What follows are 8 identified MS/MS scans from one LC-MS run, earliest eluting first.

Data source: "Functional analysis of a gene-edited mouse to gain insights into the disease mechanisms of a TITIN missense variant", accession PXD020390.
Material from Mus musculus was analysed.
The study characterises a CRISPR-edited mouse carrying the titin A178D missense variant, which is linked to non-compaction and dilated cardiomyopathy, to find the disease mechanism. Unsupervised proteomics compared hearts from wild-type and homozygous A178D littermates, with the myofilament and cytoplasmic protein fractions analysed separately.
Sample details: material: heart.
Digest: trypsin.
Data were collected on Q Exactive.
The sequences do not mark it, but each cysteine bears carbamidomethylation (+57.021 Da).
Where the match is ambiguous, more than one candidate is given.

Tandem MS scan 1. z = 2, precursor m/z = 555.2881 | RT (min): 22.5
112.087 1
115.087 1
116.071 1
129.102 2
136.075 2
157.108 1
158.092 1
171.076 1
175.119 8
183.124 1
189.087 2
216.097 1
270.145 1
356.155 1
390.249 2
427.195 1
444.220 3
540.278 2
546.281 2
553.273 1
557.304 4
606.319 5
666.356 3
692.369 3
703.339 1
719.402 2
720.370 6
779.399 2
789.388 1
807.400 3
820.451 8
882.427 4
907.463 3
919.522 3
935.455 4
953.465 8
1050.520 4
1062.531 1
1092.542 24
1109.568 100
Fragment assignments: 112.087 [immonium R-NH3] | 136.075 [immonium Y] | 157.108 [y1-H2O+] | 158.092 [y1-NH3+] | 175.119 [y1+] | 427.195 [b4-NH3+] | 444.220 [b4+] | 540.278 [b5-NH3+] | 546.281 [parent-H2O++] | 553.273 [y4+] | 557.304 [b5+] | 666.356 [y5+] | 692.369 [a6+] | 703.339 [b6-NH3+] | 720.370 [b6+] | 779.399 [a7+] | 789.388 [b7-H2O+] | 807.400 [b7+] | 882.427 [y7+] | 907.463 [a8+] | 935.455 [b8+] | 953.465 [y8+] | 1109.568 [parent+]
Peptide: RASEIYSQR (confident, 99%)
Mass error: -0.8 ppm
Backbone bonds with an ion: 7 of 8
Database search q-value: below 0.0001
From protein: Nebulette (Nebl, B7ZCI2)
Protein's organism: Mus musculus

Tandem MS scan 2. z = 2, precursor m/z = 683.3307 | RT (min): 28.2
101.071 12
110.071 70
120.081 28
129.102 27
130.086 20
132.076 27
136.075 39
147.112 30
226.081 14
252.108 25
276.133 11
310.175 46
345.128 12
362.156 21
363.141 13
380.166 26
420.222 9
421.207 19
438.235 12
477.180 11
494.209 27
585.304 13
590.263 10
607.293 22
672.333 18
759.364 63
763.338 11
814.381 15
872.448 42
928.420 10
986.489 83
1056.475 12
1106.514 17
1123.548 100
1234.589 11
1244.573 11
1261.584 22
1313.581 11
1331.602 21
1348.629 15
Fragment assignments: 101.071 [immonium Q] | 110.071 [immonium H] | 120.081 [immonium F] | 129.102 [y1-H2O+] | 130.086 [y1-NH3+] | 136.075 [immonium Y] | 147.112 [y1+] | 226.081 [b2-NH3+] | 252.108 [internal HN] | 276.133 [internal FQ] | 310.175 [y2+] | 362.156 [b3-H2O+] | 363.141 [b3-NH3+] | 380.166 [b3+] | 420.222 [y3-H2O+] | 421.207 [y3-NH3+] | 438.235 [y3+] | 477.180 [b4-NH3+] | 494.209 [b4+] | 585.304 [y4+] | 590.263 [b5-NH3+] | 607.293 [b5+] | 672.333 [y5+] | 759.364 [y6+] | 763.338 [b7-H2O+] | 872.448 [y7+] | 928.420 [b8+] | 986.489 [y8+] | 1056.475 [b9+] | 1106.514 [y9-NH3+] | 1123.548 [y9+] | 1234.589 [y10-NH3+]
Peptide: NQHNISSFQYK (confident, 99%)
Mass error: -0.3 ppm
Backbone bonds with an ion: 9 of 10
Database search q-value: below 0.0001
From protein: Nebulette (Nebl, Q3UU58)
Protein's organism: Mus musculus

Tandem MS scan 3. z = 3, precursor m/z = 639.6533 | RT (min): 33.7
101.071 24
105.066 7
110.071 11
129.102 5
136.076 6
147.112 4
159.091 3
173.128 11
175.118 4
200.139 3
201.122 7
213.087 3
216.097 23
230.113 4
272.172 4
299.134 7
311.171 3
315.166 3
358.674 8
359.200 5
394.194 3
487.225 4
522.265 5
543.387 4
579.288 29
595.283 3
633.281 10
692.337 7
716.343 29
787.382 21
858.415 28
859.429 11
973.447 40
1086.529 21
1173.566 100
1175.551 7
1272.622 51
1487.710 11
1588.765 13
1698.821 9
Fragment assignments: 101.071 [immonium Q] | 110.071 [immonium H] | 136.076 [immonium Y] | 173.128 [a2+] | 175.118 [y1+] | 201.122 [b2+] | 216.097 [internal SQ] | 230.113 [internal QT] | 272.172 [y2+] | 311.171 [b3-H2O+] | 315.166 [internal SQV] | 358.674 [y6++] | 359.200 [y3+] | 394.194 [y7++] | 487.225 [y9++] | 522.265 [y4+] | 579.288 [y5+] | 692.337 [y13-NH3++] | 716.343 [y6+] | 787.382 [y7+] | 858.415 [y8+] | 973.447 [y9+] | 1086.529 [y10+] | 1173.566 [y11+] | 1272.622 [y12+] | 1487.710 [y14+] | 1588.765 [y15+] | 1698.821 [y16-H2O+]
Peptide: ISQTSQVSIDAAHGYSPR (confident, 99%)
Mass error: -0.4 ppm
Backbone bonds with an ion: 15 of 17
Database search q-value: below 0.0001
From protein: Ryanodine receptor 2 (Ryr2, E9Q401)
Protein's organism: Mus musculus

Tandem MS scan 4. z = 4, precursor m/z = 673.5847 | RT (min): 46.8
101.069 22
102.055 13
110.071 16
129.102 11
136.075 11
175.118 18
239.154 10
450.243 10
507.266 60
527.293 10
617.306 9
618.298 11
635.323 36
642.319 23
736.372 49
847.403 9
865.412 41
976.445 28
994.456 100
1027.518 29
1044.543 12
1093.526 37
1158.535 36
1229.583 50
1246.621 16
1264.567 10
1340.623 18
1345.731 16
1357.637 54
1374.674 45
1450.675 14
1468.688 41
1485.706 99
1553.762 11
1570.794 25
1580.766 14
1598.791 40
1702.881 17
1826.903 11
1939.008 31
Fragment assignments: 102.055 [immonium E] | 175.118 [y1+] | 450.243 [y3+] | 507.266 [y4+] | 527.293 [b4+] | 618.298 [y5-NH3+] | 635.323 [y5+] | 642.319 [b5+] | 736.372 [y6+] | 847.403 [y7-H2O+] | 865.412 [y7+] | 976.445 [y8-H2O+] | 994.456 [y8+] | 1027.518 [b8+] | 1093.526 [y9+] | 1229.583 [b10+] | 1340.623 [b11-NH3+] | 1357.637 [b11+] | 1468.688 [b12-NH3+] | 1485.706 [b12+] | 1570.794 [a13+] | 1598.791 [b13+] | 1826.903 [b15+]
Peptide: RLQEDKEQMAQQLVEETQGFQR (confident, 99%)
Mass error: +0.5 ppm
Backbone bonds with an ion: 14 of 21
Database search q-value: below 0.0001
From protein: Plectin (Plec, Q9QXS1)
Protein's organism: Mus musculus

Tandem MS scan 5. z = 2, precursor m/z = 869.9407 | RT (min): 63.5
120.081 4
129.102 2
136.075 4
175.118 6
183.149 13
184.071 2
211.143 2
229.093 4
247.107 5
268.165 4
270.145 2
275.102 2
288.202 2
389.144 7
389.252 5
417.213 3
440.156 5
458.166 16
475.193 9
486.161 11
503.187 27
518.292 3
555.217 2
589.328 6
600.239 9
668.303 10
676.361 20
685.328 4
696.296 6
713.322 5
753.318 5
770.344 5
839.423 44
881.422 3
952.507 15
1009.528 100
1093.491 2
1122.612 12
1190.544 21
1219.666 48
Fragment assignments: 136.075 [immonium Y] | 175.118 [y1+] | 183.149 [internal PI-CO] | 211.143 [internal PI] | 229.093 [internal NN] | 268.165 [internal PIG] | 275.102 [b2-NH3+] | 288.202 [y2+] | 389.144 [b3-NH3+] | 389.252 [y3+] | 503.187 [b4-NH3+] | 518.292 [y4+] | 589.328 [y5+] | 600.239 [b5-NH3+] | 676.361 [y6+] | 713.322 [b6-NH3+] | 770.344 [b7-NH3+] | 839.423 [y7+] | 952.507 [y8+] | 1009.528 [y9+] | 1122.612 [y10+] | 1219.666 [y11+]
Peptide: QYNNPIGLYSAETLR (confident, 99%)
Mass error: -1.0 ppm
Backbone bonds with an ion: 11 of 14
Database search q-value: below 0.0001
From protein: LIM domain-binding protein 3 (Ldb3, Q9JKS4)
Protein's organism: Mus musculus

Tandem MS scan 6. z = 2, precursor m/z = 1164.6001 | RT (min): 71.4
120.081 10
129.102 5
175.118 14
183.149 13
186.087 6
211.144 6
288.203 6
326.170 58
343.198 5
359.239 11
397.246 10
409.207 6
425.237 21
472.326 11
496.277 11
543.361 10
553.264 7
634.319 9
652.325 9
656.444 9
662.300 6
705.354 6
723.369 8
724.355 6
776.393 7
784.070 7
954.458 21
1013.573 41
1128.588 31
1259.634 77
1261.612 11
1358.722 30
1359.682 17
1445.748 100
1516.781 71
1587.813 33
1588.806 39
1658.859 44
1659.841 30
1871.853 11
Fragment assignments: 175.118 [y1+] | 183.149 [internal PL-CO] | 211.144 [internal PL] | 288.203 [y2+] | 326.170 [internal PLD] | 359.239 [y3+] | 425.237 [internal PLDV] | 472.326 [y4+] | 496.277 [internal PLDVA] | 543.361 [y5+] | 553.264 [b6-H2O+] | 652.325 [b7-H2O+] | 656.444 [y6+] | 723.369 [y13++] | 1013.573 [y9+] | 1128.588 [y10+] | 1259.634 [y11+] | 1358.722 [y12+] | 1445.748 [y13+] | 1516.781 [y14+] | 1587.813 [y15+] | 1588.806 [y15+ isotope] | 1658.859 [y16+]
Peptide: GSTPLDVAAASVMDNNELALALR (confident, 99%)
Mass error: +2.8 ppm
Backbone bonds with an ion: 14 of 22
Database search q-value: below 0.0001
From protein: Ryanodine receptor 2 (Ryr2, E9Q401)
Protein's organism: Mus musculus

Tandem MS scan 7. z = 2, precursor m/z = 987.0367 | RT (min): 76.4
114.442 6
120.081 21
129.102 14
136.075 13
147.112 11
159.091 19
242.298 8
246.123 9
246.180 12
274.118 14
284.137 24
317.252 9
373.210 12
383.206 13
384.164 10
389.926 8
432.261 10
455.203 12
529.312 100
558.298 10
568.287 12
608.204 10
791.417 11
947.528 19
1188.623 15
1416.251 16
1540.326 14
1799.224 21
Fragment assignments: 120.081 [immonium F] | 129.102 [y1-H2O+] | 147.112 [y1+] | 159.091 [immonium W] | 246.123 [a2+] | 246.180 [y2+] | 274.118 [b2+] | 284.137 [internal PW] | 383.206 [internal PWV] | 384.164 [b4-H2O+] | 432.261 [y3+] | 455.203 [b5-H2O+] | 529.312 [y4+] | 568.287 [b6-H2O+] | 947.528 [y8+]
Peptide: SWAGAIQAQIGTFIPWVK (probable, 90%)
Mass error: +0.9 ppm
Backbone bonds with an ion: 6 of 17
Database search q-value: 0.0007
From protein: Alpha-1-syntrophin (Snta1, Q61234)
Protein's organism: Mus musculus

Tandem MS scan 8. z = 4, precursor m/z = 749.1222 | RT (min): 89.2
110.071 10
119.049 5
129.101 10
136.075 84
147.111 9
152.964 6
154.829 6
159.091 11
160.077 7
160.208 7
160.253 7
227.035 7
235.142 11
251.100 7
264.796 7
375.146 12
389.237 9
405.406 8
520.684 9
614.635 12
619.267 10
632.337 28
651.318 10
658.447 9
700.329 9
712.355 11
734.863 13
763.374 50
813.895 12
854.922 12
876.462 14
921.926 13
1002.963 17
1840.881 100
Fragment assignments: 110.071 [immonium H] | 129.101 [y1-H2O+] | 136.075 [immonium Y] | 147.111 [y1+] | 159.091 [immonium W] | 375.146 [internal MGW] | 389.237 [y3+] | 632.337 [y5+] | 651.318 [b6+] | 734.863 [b13++] | 763.374 [y6+] | 813.895 [b15++] | 854.922 [b16-NH3++] | 876.462 [y7+] | 1840.881 [b17+]
Peptide: GKQEAHFSLVHYAGTVDYNIMGWLEK (probable, 90%)
Mass error: +1.8 ppm
Backbone bonds with an ion: 9 of 25
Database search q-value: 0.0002
From protein: Myosin-6 (Myh6, Q02566)
Protein's organism: Mus musculus